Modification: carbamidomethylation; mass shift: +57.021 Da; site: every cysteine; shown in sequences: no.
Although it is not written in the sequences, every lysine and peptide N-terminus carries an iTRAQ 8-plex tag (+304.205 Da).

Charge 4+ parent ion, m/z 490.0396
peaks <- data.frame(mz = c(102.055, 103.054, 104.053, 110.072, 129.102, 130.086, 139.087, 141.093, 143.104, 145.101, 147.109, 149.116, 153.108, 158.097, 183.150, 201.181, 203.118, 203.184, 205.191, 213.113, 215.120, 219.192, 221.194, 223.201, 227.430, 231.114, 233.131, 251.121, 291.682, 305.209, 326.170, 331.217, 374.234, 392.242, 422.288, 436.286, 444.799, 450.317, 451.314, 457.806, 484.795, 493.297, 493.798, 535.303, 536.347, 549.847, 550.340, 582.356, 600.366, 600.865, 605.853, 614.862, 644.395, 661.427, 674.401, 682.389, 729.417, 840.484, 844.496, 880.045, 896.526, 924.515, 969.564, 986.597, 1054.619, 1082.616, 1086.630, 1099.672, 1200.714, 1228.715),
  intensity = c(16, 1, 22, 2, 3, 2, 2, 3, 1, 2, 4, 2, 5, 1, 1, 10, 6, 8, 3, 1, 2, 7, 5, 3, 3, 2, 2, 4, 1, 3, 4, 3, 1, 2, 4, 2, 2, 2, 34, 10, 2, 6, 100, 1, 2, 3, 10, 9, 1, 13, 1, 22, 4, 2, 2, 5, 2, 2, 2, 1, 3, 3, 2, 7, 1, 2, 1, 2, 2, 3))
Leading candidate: SLRPLDIEFMK
Conf.: fairly confident
Close rivals: SLRPLDLEFMK (doubtful)
The I/L forms fit the peaks equally well.
Theoretical neutral mass: 1956.1328 Da
Explained intensity: 63%
Bond coverage: 8 of 10
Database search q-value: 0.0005
Observed mass: 1956.129 Da
Specificity: one end was not made by the enzyme
Residues the ladder does not order: L2-R3, P4-L5
Peak assignments, taking the likeliest candidate: Imm-E = 102.055, Imm-M = 104.053, y2 2+ = 291.682, tag ion = 305.209, int PLD = 326.170, b3 2+ = 331.217, b1 = 392.242, b5 2+ = 436.286, y1 = 451.314, b6-H2O 2+ = 484.795, b6 2+ = 493.798, b7 2+ = 550.340, y2 = 582.356, b8-H2O 2+ = 605.853, b8 2+ = 614.862, b3-NH3 = 644.395, b3 = 661.427, y3 = 729.417, b6-NH3 = 969.564, b6 = 986.597, b7 = 1099.672, a8 = 1200.714, b8 = 1228.715

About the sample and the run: The sample derives from Capra hircus. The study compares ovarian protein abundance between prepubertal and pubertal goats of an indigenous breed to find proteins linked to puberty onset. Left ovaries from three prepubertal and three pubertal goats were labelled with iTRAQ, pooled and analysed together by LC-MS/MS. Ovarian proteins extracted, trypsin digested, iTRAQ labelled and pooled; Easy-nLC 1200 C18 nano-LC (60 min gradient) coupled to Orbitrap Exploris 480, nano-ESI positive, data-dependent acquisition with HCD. The sample was digested using trypsin.